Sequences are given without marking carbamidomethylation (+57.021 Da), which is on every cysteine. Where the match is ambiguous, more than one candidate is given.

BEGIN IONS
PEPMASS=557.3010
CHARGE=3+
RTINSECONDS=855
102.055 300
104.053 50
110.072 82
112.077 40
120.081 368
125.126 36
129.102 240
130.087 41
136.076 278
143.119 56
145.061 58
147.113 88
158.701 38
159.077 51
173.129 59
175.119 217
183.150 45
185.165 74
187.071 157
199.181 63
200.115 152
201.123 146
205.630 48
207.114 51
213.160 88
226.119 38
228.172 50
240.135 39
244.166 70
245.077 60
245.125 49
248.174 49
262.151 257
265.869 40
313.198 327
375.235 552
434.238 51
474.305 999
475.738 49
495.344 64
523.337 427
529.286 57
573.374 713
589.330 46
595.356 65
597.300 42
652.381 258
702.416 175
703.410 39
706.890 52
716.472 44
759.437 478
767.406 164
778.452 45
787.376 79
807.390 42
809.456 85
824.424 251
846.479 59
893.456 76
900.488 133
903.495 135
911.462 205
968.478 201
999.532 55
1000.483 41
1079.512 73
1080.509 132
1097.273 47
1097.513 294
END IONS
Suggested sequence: (+43.01)-RIPIEDGSGEVVLSR (99%)
Modifications: carbamylation on the N-terminus; Formula: C70H120N22O25; Monoisotopic mass: 1668.8795 Da; Mass error: +1.0 ppm; Organism: Homo sapiens; Measured neutral mass: 1668.881 Da; Residues whose order the peaks leave open: none
Identified fragments: {"Imm-E": 102.055, "int. GS": 145.061, "int. GE-CO": 159.077, "int. LS-CO": 173.129, "y1": 175.119, "int. VL-CO": 185.165, "int. GE": 187.071, "b1": 200.115, "int. LS": 201.123, "b3++": 205.630, "int. VL": 213.160, "int. ED": 245.077, "y2-NH3": 245.125, "y2": 262.151, "b2": 313.198, "y3": 375.235, "y4": 474.305, "b9-H2O++": 475.738, "a4": 495.344, "b4": 523.337, "y5": 573.374, "b5": 652.381, "y6": 702.416, "y7": 759.437, "b6": 767.406, "b7": 824.424, "y8": 846.479, "b8-H2O": 893.456, "y9": 903.495, "b8": 911.462, "b9": 968.478, "b10-H2O": 1079.512, "b10-NH3": 1080.509, "b10": 1097.513}

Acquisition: This one is from Homo sapiens. Cleaved with trypsin. Fragmentation was done with HCD.